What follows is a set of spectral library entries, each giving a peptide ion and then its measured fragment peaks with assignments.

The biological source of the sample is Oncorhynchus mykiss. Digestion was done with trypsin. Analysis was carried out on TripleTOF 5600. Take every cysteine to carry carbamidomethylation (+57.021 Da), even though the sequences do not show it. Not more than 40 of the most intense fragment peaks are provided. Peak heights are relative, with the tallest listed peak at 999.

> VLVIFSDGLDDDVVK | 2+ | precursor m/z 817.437
213.161  841 = b2, 233.166  46, 261.151  40, 267.215  40, 312.228  450 = b3, 315.206  39, 326.252  58, 345.250  46 = y3, 346.087  46 = internal DDD, 360.228  48 = internal VIF
361.236  34, 373.167  34, 397.316  40 = a4, 401.161  40, 425.314  80 = b4, 459.295  40, 460.269  91 = y4, 473.314  40 = internal LVIF, 492.240  35, 516.208  45
520.233  35, 570.268  35, 575.301  127 = y5, 615.261  57, 690.338  121 = y6, 771.313  34, 775.403  40, 803.422  69 = y7, 847.303  35, 860.434  317 = y8
865.322  34, 964.378  52, 975.452  98 = y9, 1062.495  531 = y10, 1074.549  46, 1154.515  34, 1209.556  999 = y11, 1322.636  354 = y12, 1323.661  144, 1421.718  132 = y13
Assignment confidence: 0.99

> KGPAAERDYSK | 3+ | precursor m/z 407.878
215.906  23, 226.116  71, 255.152  29, 261.153  35, 272.176  69, 285.151  35, 314.184  69, 343.209  110, 364.706  104, 371.826  53
389.795  87, 397.213  58 = y3, 399.216  169, 402.204  491 = parent-NH3+++, 493.223  53, 513.319  81, 518.758  272 = y9++, 529.745  47 = b10-NH3++, 570.330  122, 622.268  76
627.356  999, 629.367  29, 640.323  23, 668.339  41 = y5, 678.349  41, 697.330  109, 716.381  29, 797.382  46 = y6, 803.365  29, 811.375  23
860.409  64, 868.409  121 = y7, 869.439  23, 919.419  46, 929.430  35, 939.459  191 = y8, 947.425  83, 965.439  76, 1075.528  81 = b10, 1093.525  515 = y10
Assignment confidence: 0.99

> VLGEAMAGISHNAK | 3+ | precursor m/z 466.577
203.085  118, 207.110  85, 213.161  118 = b2, 224.157  186, 234.127  188, 235.127  290 = y4++, 244.165  102, 251.149  563, 252.153  999, 258.108  153
334.854  205, 335.152  153, 350.219  135, 351.222  221, 352.165  187, 352.870  254, 353.163  598, 370.885  272, 381.159  171, 438.255  84
500.759  76, 556.288  177 = y5, 593.796  136, 600.376  133, 606.275  101, 607.286  112, 620.313  85, 649.825  118 = y13++, 703.391  101, 706.335  186
718.399  85, 719.379  119, 719.417  69, 726.386  227 = y7, 729.404  119, 730.410  256, 797.427  379 = y8, 818.407  69, 819.379  84, 928.459  85 = y9
Assignment confidence: 0.99

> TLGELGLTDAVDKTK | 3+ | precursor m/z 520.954
215.144  138, 223.063  73, 272.163  95 = b3, 281.046  301, 282.147  47, 283.055  372, 300.163  116, 343.019  47, 415.194  95, 417.040  181
442.270  57, 488.284  75, 491.274  104 = y4, 505.124  57, 514.276  134, 524.290  158 = y10++, 571.308  66 = b6, 580.829  126 = y11++, 581.339  95, 587.343  104
590.351  104 = y5, 600.367  57, 627.357  104, 631.313  47, 661.391  199 = y6, 686.423  84, 742.389  366, 749.430  153, 764.375  85, 776.415  153 = y7
783.461  114, 859.477  50, 870.515  75, 877.465  385 = y8, 878.455  66, 990.554  69 = y9, 1047.575  344 = y10, 1160.667  56 = y11, 1346.721  999 = y13, 1459.817  104 = y14
Assignment confidence: 0.99

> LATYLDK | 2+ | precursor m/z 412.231
226.117  16, 237.125  64 = internal TY-CO, 244.130  14 = y2-H2O, 249.159  16, 262.141  187 = y2, 265.118  55 = internal TY, 268.165  10 = b3-H2O, 286.179  24 = b3, 311.173  13, 318.144  57 = internal ATY-H2O
336.155  20 = internal ATY, 346.681  16 = y6-H2O++, 375.227  199 = y3, 378.200  15 = internal TYL, 381.708  16, 392.179  28 = internal YLD, 403.226  221 = parent-H2O++, 421.240  13, 431.222  16 = b4-H2O, 446.275  27
449.240  16 = b4, 493.232  26 = internal TYLD, 538.286  138 = y4, 546.261  12, 557.308  12, 564.270  16, 595.303  12, 621.321  16 = y5-H2O, 639.330  10, 639.335  999 = y5
641.199  20, 649.320  27, 674.349  14, 692.362  176 = y6-H2O, 710.371  623 = y6, 769.261  13
Assignment confidence: 0.99